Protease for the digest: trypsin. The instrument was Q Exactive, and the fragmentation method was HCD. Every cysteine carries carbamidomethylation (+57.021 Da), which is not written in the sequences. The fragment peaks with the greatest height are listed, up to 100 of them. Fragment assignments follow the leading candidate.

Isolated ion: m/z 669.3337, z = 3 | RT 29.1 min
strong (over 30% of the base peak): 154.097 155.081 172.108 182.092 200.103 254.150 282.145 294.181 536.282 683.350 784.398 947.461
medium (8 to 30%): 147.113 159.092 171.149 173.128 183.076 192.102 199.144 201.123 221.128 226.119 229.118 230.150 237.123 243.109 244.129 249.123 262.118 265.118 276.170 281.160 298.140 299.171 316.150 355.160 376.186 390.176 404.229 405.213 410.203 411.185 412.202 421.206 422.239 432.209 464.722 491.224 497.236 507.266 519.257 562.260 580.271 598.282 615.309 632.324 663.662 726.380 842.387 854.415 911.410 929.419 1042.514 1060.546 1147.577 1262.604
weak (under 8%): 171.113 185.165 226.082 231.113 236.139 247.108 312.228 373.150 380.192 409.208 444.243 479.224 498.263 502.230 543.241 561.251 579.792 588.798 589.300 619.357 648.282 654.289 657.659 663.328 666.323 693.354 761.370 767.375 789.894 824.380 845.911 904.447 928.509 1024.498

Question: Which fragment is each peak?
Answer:
y1 147.11
y2 294.18
y3 422.24
y4 536.28
y5 683.35
y6 784.40
y7 947.46
y8 1060.55
y9 1147.58
y10 1262.60
y13(2+) 789.89
y14(2+) 854.42
b2 200.10
b3 299.17
y2-H2O 276.17
y3-H2O 404.23
y3-NH3 405.21
y4-NH3 519.26
y5-NH3 666.32
y6-NH3 767.38
b2-H2O 182.09
b2-NH3 183.08
b3-H2O 281.16
b3-NH3 282.15
b4-H2O 410.20
b4-NH3 411.19
b5-H2O 497.24
b6-H2O 598.28
b7-H2O 726.38
b8-NH3 842.39
b8-H2O(2+) 421.21
b9-NH3 929.42
b9-H2O(2+) 464.72
b10-NH3 1042.51
a2 172.11
precursor-H2O(3+) 663.33
precursor-NH3(3+) 663.66
int(AV) 171.11
int(SL-CO) 173.13
int(SL) 201.12
int(TF-CO) 221.13
int(VE) 229.12
int(TK) 230.15
int(TF-H2O) 231.11
int(YT-CO) 237.12
int(NQ) 243.11
int(KD) 244.13
int(YT-H2O) 247.11
int(TF) 249.12
int(FN) 262.12
int(YT) 265.12
int(VES-H2O) 298.14
int(VES) 316.15
int(FNQ) 390.18
int(STKD) 432.21
int(KDSL) 444.24
int(TFNQ) 491.22

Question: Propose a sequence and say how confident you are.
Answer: QAVESTKDSLYTFNQFK, 99%

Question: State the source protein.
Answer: Probable cytosol aminopeptidase (pepA, B6EMT2), residues 128 to 144.